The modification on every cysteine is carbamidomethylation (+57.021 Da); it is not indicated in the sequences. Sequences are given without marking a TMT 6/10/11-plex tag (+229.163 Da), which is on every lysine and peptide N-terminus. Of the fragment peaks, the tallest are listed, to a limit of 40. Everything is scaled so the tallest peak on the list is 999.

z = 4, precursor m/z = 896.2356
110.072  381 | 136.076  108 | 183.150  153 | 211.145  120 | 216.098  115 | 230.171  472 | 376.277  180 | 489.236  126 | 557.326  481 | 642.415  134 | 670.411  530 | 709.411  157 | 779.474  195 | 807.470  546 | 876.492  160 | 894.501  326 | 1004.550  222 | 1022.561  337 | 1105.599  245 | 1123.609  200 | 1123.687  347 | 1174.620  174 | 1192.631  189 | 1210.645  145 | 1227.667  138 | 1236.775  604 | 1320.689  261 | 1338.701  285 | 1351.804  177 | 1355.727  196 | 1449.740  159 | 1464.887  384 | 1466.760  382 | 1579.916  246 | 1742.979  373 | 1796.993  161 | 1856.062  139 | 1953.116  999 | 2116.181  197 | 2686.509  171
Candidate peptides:
1) AQQIHSQTSQQYPLYDLDLGKFGEK	0.99
Mods: only the fixed ones | Calculated mass: 3580.9134 Da | Mass error: -0.0 ppm | Matched intensity: 92% | Cleavages seen: 19 of 24 | Protein match: Desmoplakin (DSP, P15924) | Location: 835-859 | Measured neutral mass: 3580.913 Da
Peaks accounted for: immonium H 110.072, immonium Y 136.076, internal PL-28 183.150, internal PL 211.145, internal SQ 216.098, cleaved tag 230.171, y1 376.277, internal PLYD 489.236, b3 557.326, a4 642.415, b4 670.411, y4 709.411, a5 779.474, b5 807.470, b6-18 876.492, b6 894.501, b7-18 1004.550, b7 1022.561, b8-18 1105.599, b8 1123.609, y6 1123.687, b9-18 1192.631, b9 1210.645, y7 1236.775, b10-18 1320.689, b10 1338.701, y8 1351.804, b11-17 1449.740, y9 1464.887, b11 1466.760, y10 1579.916, y11 1742.979, y12 1856.062, y13 1953.116, y14 2116.181

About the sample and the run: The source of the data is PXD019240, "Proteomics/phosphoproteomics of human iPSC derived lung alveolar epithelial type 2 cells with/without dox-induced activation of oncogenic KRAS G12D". The sample derives from Homo sapiens. Conditions of this sample: strain: iPSC line with NKX2-1 GFP and SFTPC tdTomato reporters; material: iPSC-derived alveolar epithelial type 2 cells; genotype: doxycycline-inducible KRAS G12D in AAVS1; extract: whole proteome; tmt mix: doxycycline vs vehicle. Enzymatic digestion was performed using trypsin. Spectra were acquired on Q Exactive HF-X. Where isotope peaks gave a fragment's charge, it was converted to its singly charged m/z.